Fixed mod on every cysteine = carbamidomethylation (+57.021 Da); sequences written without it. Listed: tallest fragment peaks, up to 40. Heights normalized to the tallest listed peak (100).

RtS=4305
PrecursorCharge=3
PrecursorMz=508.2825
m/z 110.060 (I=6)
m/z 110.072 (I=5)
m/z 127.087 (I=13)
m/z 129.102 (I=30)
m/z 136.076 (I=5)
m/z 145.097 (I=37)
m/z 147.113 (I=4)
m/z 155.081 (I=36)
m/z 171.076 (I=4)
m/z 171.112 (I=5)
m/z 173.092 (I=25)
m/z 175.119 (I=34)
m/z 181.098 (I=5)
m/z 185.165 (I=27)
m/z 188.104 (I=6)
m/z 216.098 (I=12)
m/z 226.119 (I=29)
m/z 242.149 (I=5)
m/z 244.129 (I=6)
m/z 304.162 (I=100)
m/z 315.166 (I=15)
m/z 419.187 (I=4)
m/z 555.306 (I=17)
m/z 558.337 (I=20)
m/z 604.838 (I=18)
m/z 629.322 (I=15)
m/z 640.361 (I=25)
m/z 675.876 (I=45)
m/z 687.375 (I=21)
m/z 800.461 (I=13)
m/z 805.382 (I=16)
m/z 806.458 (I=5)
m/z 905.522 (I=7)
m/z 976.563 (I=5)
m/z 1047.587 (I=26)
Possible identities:
#1 ATAAVARPGVPLDER	99%
Modifications: none
Elemental formula: C65H111N21O21
Calculated mass: 1521.8263 Da
Error: -0.4 ppm
Bonds covered: 8 of 14
Species: Caenorhabditis elegans
Termini: one end was not made by the enzyme
Residues whose order the peaks leave open: A1-T2, A6-V10, P11-L12
Labelled peaks:
  304.162 y2
  675.876 y13 2+
  145.097 a2
  155.081 b2-H2O
  175.119 y1
  226.119 b3-H2O
  640.361 y12 2+
  173.092 b2
  604.838 y11 2+
  555.306 y10 2+
  315.166 b4
  629.322 y5
  244.129 b3
  171.112 int AV
  242.149 int AAV
  419.187 y3

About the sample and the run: In terms of species, the sample is from Caenorhabditis elegans. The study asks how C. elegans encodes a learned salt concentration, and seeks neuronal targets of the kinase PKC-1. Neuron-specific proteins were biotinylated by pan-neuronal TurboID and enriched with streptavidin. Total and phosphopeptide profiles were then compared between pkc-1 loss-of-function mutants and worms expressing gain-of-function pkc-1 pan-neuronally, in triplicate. Recorded for this sample: material: whole animals, neuronal proteins labelled by TurboID; genotype: pkc-1(nj3) loss of function; pan-neuronal TurboID; time: young adult; extract: streptavidin-enriched proteins, total peptides. The protease used was trypsin. The fragmentation method was HCD, and the measurements were made on Q Exactive HF.